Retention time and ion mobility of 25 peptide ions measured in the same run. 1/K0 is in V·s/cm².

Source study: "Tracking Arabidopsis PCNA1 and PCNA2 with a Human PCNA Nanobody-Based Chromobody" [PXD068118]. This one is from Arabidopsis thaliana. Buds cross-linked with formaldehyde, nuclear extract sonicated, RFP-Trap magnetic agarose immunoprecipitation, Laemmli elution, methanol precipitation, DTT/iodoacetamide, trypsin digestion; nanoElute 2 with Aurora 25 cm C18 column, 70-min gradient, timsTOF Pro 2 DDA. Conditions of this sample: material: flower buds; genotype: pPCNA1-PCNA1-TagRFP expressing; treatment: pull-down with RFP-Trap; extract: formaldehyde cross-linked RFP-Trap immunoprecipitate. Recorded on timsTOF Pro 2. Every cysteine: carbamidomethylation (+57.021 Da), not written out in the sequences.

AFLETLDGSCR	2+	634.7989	40.2	0.907
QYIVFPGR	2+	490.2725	40.4	0.815
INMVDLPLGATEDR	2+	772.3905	59.3	1.006
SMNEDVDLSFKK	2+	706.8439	29.9	0.978
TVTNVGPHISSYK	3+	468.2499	19.8	0.773
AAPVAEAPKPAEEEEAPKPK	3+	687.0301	15.1	0.903
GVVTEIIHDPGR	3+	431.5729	32.7	0.788
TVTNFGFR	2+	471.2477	32.7	0.792
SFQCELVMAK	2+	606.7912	37.5	0.910
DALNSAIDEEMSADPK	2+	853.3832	42.2	1.072
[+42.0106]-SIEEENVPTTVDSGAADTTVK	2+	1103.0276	40.3	1.216
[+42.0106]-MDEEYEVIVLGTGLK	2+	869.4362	76.8	1.142
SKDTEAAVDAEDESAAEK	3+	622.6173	12.9	0.803
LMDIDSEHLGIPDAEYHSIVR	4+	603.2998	58.2	0.903
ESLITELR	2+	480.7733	40.5	0.827
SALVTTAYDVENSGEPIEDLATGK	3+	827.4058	63.0	0.938
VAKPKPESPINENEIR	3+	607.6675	17.9	0.880
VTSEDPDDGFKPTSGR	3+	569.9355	15.5	0.847
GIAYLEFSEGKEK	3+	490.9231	39.2	0.832
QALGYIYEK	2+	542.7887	29.4	0.874
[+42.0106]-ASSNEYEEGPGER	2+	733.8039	15.2	0.956
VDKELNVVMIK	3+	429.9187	37.1	0.802
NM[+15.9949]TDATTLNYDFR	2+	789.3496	34.9	1.014
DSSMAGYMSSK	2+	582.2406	19.3	0.867
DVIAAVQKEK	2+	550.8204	18.5	0.898